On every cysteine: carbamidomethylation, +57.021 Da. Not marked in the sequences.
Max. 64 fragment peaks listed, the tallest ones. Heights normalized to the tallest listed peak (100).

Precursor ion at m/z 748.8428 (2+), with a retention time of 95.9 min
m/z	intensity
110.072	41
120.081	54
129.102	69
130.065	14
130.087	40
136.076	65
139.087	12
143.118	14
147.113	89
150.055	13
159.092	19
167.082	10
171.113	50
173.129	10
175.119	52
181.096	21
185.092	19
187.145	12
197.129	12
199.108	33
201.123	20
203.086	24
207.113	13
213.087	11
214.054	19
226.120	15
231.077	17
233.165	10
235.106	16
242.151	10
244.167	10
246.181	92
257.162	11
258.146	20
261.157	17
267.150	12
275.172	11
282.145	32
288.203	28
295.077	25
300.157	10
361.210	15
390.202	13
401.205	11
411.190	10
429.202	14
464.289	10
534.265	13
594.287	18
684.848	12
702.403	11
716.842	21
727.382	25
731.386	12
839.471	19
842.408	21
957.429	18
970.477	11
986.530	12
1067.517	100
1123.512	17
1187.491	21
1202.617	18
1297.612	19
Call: M(+15.99)M(+15.99)SEFHDLLDVK
Chance of being right: 99%
Could also be: none
PTMs: oxidation on M1 and oxidation on M2 | Monoisotopic mass: 1495.6687 Da | Bond coverage: 7 of 11 | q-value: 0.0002 | Protein: Lamin-1 (lmn-1, Q21443) | Residues: 355-366 | Taxon: Caenorhabditis elegans | Order not fixed by the main ion series: S3-E4, D7-L9
Fragment assignments: 246.181 = y2, 147.113 = y1, 129.102 = y1-H2O, 120.081 = imm. F, 110.072 = imm. H, 130.087 = y1-NH3, 295.077 = b2, 716.842 = parent-CH4SO^2+, 839.471 = y7, 1202.617 = y10, 361.210 = y3, 986.530 = y8, 702.403 = y6

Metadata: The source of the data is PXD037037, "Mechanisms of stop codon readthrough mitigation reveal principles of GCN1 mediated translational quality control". The study's record names Caenorhabditis elegans and Homo sapiens. The digestion used trypsin. Fragment spectra were generated by HCD and measured on Q Exactive HF.